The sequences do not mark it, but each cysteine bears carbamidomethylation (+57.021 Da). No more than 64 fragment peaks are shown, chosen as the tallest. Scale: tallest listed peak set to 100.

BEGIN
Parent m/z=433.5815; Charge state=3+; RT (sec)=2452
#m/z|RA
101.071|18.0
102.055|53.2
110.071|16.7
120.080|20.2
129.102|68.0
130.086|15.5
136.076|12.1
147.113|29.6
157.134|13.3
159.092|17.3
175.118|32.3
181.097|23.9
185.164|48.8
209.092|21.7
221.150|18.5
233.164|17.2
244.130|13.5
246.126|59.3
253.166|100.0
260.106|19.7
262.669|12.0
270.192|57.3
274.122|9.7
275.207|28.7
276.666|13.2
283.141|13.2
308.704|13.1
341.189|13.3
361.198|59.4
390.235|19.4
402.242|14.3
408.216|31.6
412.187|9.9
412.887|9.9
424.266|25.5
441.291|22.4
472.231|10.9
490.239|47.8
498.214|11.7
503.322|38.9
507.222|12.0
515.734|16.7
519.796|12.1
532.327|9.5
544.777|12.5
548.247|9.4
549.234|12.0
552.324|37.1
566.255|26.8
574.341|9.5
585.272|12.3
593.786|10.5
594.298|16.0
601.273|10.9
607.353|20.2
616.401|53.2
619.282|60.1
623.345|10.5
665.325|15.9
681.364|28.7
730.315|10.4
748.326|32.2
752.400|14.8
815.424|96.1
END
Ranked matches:
* QPEQTVILDKK	0.99
Modified residues: none; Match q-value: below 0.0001
Ions assigned: [(101.071, "a1"), (102.055, "immonium E"), (129.102, "y1-18"), (130.086, "y1-17"), (147.113, "y1"), (209.092, "b2-17"), (275.207, "y2"), (308.704, "y5^2+"), (390.235, "y3"), (503.322, "y4"), (566.255, "b5-18"), (616.401, "y5"), (665.325, "b6-18")]
Likely interfering peptide: LRPGQEEEWR, 3+, precursor 433.89. Ions: y1 175.118, b2 270.192, y2 361.198, b4 424.266, y3 490.239, b5 552.324, y4 619.282, b6 681.364, y5 748.326

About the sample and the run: Proteolysis was carried out with trypsin. The mass spectrometer used was Orbitrap Exploris 480, with HCD as the fragmentation method.